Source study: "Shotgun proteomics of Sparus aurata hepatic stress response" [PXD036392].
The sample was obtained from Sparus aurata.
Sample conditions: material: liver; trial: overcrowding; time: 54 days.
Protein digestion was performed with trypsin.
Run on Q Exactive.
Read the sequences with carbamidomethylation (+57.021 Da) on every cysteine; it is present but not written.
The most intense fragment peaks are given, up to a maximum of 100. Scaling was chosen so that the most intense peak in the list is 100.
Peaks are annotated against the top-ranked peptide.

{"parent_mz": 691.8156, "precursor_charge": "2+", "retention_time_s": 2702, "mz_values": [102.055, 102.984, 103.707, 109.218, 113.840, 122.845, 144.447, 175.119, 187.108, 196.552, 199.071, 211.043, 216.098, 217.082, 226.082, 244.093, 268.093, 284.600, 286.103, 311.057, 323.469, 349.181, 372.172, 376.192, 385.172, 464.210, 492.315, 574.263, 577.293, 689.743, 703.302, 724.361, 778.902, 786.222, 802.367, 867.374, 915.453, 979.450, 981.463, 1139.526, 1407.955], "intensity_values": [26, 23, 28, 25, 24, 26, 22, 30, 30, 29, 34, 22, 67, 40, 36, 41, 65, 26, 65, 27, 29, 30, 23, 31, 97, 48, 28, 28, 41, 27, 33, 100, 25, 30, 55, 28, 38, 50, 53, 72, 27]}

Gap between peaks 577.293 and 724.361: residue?
Observed difference: 147.068. Matching residue: phenylalanine (F). Residue mass: 147.068.

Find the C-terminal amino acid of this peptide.
Arginine (R)

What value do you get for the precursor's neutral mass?
1381.617 Da, where the mass equals 2 times (m/z − 1.00728).

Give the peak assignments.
[(175.12, "y1 +R"), (349.18, "y3 +SS"), (464.21, "y4 +D"), (577.29, "y5 +I"), (724.36, "y6 +F"), (981.46, "y8 +EQ"), (1139.53, "y10 +GT"), (244.09, "b2 +NE"), (226.08, "b2-H2O"), (216.10, "a2"), (102.06, "imm. E")]

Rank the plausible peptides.
NEGTEQFIDSSR
Reliability: 99%

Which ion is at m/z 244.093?
m/z 244.093 is b2: the first 2 residues (NE), charge 1+.

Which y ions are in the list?
y1, y3, y4, y5, y6, y8 and y10.

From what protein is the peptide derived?
trypsin (LOC115566656, A0A671WIL2), residues 110 to 121 (other genes whose proteins hold it: 2).

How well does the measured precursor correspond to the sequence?
Expected m/z 691.8128; deviation +4.1 ppm.